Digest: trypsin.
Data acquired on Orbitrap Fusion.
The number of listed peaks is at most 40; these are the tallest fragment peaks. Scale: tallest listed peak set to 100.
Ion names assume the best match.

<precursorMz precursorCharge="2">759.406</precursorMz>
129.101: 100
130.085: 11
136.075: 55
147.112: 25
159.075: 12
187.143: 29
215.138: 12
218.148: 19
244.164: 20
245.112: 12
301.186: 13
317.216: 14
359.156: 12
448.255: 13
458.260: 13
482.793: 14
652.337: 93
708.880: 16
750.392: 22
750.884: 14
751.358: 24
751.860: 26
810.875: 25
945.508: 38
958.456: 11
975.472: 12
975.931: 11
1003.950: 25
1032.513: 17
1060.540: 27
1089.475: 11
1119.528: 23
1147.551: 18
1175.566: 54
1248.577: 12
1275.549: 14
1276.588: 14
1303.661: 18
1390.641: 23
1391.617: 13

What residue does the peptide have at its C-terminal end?
K (lysine).

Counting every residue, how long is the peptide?
A total of 14 residues.

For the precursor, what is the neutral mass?
(m/z − 1.00728) × 2 = 1516.797 Da.

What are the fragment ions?
y1 at 147.11; y2 at 218.15; y3 at 317.22; y9 at 945.51; y10 at 1060.54; y11 at 1175.57; y12 at 1303.66; y12++ at 652.34; y13++ at 708.88; b2 at 215.14; b4 at 458.26; y1-H2O at 129.10; y1-NH3 at 130.09; a2 at 187.14; p-H2O++ at 750.39; p-NH3++ at 750.88; int. GT at 159.08; int. KDN(+0.98) at 359.16

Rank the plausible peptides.
TLKDN(+0.98)GTLDEIVAK
Certainty: very strong
Close rivals: none found

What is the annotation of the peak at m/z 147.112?
Ion: y1. m/z: 147.112. Corresponds to the last residue (K), charge 1+.

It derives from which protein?
Basic amino acid ABC transporter substrate-binding protein (WMQ36_02350, A0ABV1D088, Enterocloster hominis), residues 264 to 277.

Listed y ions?
y1, y2, y3, y9, y10, y11, y12 and y13.

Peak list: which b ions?
b2 and b4.